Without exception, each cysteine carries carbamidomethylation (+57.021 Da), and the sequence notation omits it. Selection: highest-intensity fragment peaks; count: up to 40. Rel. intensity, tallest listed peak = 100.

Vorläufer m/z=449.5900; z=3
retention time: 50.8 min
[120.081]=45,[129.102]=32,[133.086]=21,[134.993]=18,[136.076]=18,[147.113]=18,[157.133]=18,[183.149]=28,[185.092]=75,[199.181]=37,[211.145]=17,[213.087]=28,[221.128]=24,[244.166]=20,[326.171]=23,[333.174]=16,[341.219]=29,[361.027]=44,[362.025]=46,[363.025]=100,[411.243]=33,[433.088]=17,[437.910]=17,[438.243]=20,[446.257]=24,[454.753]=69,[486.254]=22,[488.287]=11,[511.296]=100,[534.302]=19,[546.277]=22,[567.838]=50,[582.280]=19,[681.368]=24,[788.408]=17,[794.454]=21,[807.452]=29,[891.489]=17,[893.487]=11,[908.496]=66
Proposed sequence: DPLLTYRFPPK
Reliability: 99%
Modified residues: none | Chemical formula: C65H99N15O16 | Share of listed intensity explained: 56% | Protein match: Prelamin-A/C (LMNA, P02545) | Neutral mass: 1345.748 Da
Assignments: 511.30 [y8^2+], 185.09 [a2], 454.75 [y7^2+], 908.50 [y7], 567.84 [y9^2+], 120.08 [imm. F], 411.24 [y10^3+], 129.10 [y1-H2O], 807.45 [y6], 341.22 [y3], 213.09 [b2], 183.15 [internal PL-CO], 326.17 [b3], 244.17 [y2], 534.30 [internal LTYR], 147.11 [y1], 136.08 [imm. Y], 211.15 [internal PL], 488.29 [y4]

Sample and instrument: In terms of species, the sample is from Homo sapiens. Spectra were acquired by HCD fragmentation.